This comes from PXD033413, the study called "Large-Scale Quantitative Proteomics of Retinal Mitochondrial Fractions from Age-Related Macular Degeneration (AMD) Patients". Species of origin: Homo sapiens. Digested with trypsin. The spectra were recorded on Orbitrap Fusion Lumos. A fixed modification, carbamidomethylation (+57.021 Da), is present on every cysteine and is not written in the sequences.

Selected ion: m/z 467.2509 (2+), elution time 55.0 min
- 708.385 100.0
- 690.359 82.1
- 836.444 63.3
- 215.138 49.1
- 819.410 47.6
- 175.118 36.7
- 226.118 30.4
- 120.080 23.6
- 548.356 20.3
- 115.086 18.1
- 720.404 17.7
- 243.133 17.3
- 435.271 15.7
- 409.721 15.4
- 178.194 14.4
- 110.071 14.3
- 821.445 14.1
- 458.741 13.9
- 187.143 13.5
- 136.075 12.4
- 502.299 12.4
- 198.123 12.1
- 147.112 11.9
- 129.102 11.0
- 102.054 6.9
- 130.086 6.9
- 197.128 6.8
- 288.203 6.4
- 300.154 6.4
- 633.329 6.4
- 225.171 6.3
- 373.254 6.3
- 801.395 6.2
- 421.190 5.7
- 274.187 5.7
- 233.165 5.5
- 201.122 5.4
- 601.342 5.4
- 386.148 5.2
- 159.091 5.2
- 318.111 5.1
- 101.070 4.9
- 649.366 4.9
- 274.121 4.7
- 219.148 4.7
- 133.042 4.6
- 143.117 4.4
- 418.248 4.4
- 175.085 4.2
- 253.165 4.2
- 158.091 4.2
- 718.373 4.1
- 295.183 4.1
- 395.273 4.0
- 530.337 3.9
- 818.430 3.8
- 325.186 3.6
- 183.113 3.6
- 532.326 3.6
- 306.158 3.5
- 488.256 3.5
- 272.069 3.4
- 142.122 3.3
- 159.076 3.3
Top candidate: PQCLFLR [0.99]
PTMs: only the fixed ones | Formula: C42H68N12O10S | Monoisotopic mass: 932.4902 Da | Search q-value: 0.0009 | Protein's organism: Homo sapiens | Peptide ends: one end was not made by the enzyme | Order not fixed by the main ion series: none
Explained peaks: 101.07 = Imm-Q; 120.08 = Imm-F; 133.04 = Imm-C(cam); 158.09 = y(1)-NH3; 175.12 = y(1); 198.12 = a(2); 226.12 = b(2); 274.12 = int CL; 288.20 = y(2); 386.15 = b(3); 418.25 = y(3)-NH3; 421.19 = int CLF; 435.27 = y(3); 458.74 = prec-NH3^2; 548.36 = y(4); 708.39 = y(5); 819.41 = y(6)-NH3; 836.44 = y(6)